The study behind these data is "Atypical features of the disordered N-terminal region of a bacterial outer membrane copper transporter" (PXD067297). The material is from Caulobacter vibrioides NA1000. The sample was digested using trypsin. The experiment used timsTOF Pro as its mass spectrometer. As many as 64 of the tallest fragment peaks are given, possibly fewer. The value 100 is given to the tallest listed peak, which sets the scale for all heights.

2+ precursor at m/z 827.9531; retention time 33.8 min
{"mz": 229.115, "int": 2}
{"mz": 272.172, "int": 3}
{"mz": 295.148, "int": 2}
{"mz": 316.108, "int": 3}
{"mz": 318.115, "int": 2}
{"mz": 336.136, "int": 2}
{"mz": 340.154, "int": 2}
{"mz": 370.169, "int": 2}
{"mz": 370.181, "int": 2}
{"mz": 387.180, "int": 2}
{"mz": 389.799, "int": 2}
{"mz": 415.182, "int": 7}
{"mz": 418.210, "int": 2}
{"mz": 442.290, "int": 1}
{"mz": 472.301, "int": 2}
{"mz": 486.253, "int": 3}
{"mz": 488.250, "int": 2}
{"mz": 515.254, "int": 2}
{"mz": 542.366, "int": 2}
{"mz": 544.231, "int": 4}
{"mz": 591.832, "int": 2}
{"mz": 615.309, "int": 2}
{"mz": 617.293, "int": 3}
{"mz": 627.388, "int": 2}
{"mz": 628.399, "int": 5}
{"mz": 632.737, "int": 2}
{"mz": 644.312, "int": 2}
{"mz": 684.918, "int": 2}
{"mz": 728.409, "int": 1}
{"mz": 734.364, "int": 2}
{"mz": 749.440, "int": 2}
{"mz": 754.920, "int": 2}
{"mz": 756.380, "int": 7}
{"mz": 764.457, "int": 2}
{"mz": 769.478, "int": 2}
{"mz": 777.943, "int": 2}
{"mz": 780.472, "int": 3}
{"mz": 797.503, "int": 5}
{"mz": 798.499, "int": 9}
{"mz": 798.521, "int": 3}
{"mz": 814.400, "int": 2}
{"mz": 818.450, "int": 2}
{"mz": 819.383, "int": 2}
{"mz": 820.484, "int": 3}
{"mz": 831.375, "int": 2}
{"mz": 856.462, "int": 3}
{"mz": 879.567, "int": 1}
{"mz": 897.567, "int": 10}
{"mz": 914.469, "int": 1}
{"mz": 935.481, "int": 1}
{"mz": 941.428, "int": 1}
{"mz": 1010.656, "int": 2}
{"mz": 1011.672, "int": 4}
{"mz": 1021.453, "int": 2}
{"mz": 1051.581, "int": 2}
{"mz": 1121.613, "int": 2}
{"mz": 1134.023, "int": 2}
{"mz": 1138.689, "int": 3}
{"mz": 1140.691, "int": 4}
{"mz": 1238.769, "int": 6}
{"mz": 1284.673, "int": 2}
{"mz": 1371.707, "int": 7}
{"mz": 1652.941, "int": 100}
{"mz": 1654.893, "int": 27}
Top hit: LAVSYAETGQLIHPR 0.90
Formula: C74H119N21O22; Mass error: +4.7 ppm; Explained intensity: 16%; Bond coverage: 6 of 14; Residues whose order the peaks leave open: L1-V3, A6-E7, G9-H13, P14-R15
Explained peaks: 272.172 (y2); 734.364 (b7); 820.484 (y7); 1121.613 (y10); 1284.673 (y11); 1371.707 (y12); 1654.893 (p)